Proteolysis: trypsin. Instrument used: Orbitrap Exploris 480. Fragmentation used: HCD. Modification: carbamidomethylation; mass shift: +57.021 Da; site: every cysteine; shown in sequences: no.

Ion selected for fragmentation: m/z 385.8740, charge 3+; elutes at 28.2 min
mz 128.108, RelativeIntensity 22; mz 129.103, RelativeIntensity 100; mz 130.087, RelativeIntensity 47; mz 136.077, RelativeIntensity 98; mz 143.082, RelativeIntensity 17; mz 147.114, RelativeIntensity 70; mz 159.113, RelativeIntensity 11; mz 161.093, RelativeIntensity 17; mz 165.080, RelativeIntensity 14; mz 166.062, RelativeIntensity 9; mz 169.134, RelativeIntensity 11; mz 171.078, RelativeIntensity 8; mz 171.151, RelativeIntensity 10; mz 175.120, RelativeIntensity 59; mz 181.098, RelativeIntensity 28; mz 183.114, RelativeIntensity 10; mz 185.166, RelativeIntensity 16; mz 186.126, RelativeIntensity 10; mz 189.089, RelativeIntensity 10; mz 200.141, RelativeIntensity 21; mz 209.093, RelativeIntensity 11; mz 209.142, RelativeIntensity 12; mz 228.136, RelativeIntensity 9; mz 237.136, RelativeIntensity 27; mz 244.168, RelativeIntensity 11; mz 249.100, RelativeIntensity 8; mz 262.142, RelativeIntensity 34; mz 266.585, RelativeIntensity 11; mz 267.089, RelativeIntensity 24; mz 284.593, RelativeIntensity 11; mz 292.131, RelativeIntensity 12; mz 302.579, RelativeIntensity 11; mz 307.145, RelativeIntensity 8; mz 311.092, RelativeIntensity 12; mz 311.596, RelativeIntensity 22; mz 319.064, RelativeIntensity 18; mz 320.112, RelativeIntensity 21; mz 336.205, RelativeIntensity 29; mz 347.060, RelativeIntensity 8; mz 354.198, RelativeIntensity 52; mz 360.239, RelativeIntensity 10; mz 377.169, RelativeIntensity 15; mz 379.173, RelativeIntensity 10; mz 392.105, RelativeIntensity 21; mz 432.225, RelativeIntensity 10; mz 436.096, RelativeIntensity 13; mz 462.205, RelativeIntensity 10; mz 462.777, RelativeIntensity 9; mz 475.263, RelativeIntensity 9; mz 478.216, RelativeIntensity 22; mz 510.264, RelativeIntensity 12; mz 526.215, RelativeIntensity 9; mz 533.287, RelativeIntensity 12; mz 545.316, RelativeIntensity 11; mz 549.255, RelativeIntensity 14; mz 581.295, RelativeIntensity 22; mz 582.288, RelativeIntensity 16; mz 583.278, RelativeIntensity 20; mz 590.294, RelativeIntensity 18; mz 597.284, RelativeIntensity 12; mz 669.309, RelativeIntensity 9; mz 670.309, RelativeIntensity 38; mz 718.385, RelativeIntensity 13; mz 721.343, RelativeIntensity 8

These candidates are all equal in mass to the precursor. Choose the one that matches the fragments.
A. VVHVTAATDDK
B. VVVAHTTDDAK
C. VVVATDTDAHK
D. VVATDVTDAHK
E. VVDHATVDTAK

Option: A; peptide: VVHVTAATDDK. b and y ions with a match: 8 for A, 2 for B, 1 for C, 1 for D and 2 for E.

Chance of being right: 99%
Annotated peaks:
- y1-H2O, 129.103
- y1-NH3, 130.087
- y1, 147.114
- a2, 171.151
- y3^2+, 189.089
- y2, 262.142
- b3, 336.205
- y3, 377.169
- y4, 478.216
- y5, 549.255
- y7, 721.343